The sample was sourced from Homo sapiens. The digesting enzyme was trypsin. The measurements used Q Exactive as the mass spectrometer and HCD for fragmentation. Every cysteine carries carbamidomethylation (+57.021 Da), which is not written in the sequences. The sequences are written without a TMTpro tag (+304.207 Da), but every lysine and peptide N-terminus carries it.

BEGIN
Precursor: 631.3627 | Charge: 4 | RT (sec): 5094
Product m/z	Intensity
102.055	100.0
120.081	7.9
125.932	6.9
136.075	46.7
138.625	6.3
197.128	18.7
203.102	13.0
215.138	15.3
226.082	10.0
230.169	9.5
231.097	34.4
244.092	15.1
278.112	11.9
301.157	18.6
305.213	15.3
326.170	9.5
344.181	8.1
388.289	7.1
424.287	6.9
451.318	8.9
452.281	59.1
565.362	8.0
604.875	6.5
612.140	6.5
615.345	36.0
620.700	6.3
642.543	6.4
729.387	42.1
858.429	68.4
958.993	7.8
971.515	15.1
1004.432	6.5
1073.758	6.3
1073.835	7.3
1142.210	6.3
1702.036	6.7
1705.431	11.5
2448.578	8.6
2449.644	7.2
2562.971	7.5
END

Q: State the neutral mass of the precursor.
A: It comes to 2521.422 Da, via (m/z − 1.00728) × 4.

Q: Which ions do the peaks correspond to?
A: immonium E = 102.055 | immonium F = 120.081 | immonium Y = 136.075 | internal LT-H2O = 197.128 | internal TE-CO = 203.102 | internal LT = 215.138 | internal NE-H2O = 226.082 | internal TE = 231.097 | internal NE = 244.092 | internal YN = 278.112 | tag ion = 305.213 | internal ELT-H2O = 326.170 | internal ELT = 344.181 | a1 = 424.287 | y1 = 451.318 | b1 = 452.281 | y2 = 565.362 | y7^2 = 604.875 | b2 = 615.345 | b3 = 729.387 | b4 = 858.429 | b5 = 971.515

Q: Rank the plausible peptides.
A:
  FYNELTEILVRFQNK, 99%

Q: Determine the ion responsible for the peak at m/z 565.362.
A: It is y2 at m/z 565.362: the last 2 residues (NK), charge 1+.

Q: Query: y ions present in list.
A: y1, y2 and y7.

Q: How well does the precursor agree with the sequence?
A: The m/z should be 631.3620 in theory, so the error is +1.1 ppm.

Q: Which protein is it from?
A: Programmed cell death 6-interacting protein (PDCD6IP, Q8WUM4), residues 676 to 690.